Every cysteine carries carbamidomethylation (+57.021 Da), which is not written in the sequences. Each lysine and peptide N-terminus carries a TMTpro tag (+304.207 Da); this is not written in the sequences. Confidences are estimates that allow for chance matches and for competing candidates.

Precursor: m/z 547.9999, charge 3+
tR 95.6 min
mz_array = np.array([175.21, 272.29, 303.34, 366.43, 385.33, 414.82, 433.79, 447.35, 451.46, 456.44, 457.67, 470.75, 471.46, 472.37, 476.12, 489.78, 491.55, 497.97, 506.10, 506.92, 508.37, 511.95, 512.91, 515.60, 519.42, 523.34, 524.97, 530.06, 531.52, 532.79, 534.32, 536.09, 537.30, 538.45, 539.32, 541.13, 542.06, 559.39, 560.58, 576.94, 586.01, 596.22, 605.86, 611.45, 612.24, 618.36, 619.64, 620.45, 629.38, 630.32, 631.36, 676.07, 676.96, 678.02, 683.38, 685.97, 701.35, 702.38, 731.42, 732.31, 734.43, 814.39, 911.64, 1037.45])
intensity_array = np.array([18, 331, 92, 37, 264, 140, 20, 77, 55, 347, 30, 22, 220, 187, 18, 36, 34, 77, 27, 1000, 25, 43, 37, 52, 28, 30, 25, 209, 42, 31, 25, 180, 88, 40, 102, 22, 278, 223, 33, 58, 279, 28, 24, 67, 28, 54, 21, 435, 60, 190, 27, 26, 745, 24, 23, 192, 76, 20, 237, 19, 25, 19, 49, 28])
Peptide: ALELPLAASSIPR [99%]
PTMs: only the fixed ones; Monoisotopic mass: 1640.9786 Da; Precursor mass error: -0.4 ppm; Bonds covered: 10 of 12; Species: Homo sapiens; Order taken from the database: A1-E3
Explained peaks: 506.92 = b7^2; 676.96 = b11-H2O^2; 620.45 = b10-H2O^2; 456.44 = y9^2; 272.29 = y2; 586.01 = b9^2; 385.33 = y3; 731.42 = b4; 559.39 = y5; 471.46 = b6^2 or b2-H2O; 685.97 = b11^2; 630.32 = y6; 414.82 = b5^2; 701.35 = y7; 618.36 = b3; 911.64 = y9; 560.58 = y5 iso1; 631.36 = y6 iso1; 702.38 = y7 iso1; 732.31 = b4 iso1; 814.39 = y8; 175.21 = y1

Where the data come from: The biological source of the sample is Homo sapiens. Recorded for this sample: material: cultured cells; health: pancreatic ductal adenocarcinoma (KRAS mutant); extract: total peptides (global proteome); multiplexed conditions: SCH772984 1 uM vs vehicle (DMSO), 1 h and 24 h; fraction: 15. The digest was prepared with trypsin. Peptides were fragmented with CID and the spectra were recorded on Orbitrap Fusion Lumos. Fragments were measured at unit resolution, so match them within 0.5 m/z.